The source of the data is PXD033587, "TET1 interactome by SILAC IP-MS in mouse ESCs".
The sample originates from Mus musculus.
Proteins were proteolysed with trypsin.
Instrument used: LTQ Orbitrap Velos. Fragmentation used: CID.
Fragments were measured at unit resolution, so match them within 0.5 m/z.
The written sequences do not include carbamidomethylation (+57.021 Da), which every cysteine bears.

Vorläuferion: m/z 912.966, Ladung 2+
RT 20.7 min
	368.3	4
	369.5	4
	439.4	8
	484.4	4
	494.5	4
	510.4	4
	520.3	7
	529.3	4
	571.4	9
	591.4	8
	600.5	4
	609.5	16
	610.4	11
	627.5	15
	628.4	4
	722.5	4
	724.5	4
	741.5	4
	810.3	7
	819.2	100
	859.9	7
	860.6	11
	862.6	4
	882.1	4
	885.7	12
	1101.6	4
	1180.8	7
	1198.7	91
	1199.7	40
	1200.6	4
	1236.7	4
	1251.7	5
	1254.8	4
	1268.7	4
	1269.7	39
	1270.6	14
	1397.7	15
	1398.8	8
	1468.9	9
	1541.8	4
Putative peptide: TSPAAQAPSETGGVSLSEK(+8.01)
ID confidence: almost certain
Other candidates: -
Chemical formula: C69[13C]6H125N19[15N]2O31; Theoretical neutral mass: 1823.8992 Da; Cleavages seen: 11 of 18; From protein: Glutamine and serine-rich protein 1 (Qser1, A0A338P6K9); Residues: 1248-1266; Protein's organism: Mus musculus; Measured neutral mass: 1823.917 Da
Fragment annotation: 484.4 (y4+), 571.4 (y5+), 609.5 (b7-H2O+), 627.5 (b7+), 628.4 (b7+ M+1), 724.5 (b8+), 819.2 (y17++), 862.6 (y18++), 885.7 (y9+), 1101.6 (y11+), 1180.8 (y12-H2O+), 1198.7 (y12+), 1199.7 (y12+ M+1), 1236.7 (b14-H2O+), 1251.7 (y13-H2O+), 1254.8 (b14+), 1269.7 (y13+), 1270.6 (y13+ M+1), 1397.7 (y14+), 1398.8 (y14+ M+1), 1468.9 (y15+), 1541.8 (b17+)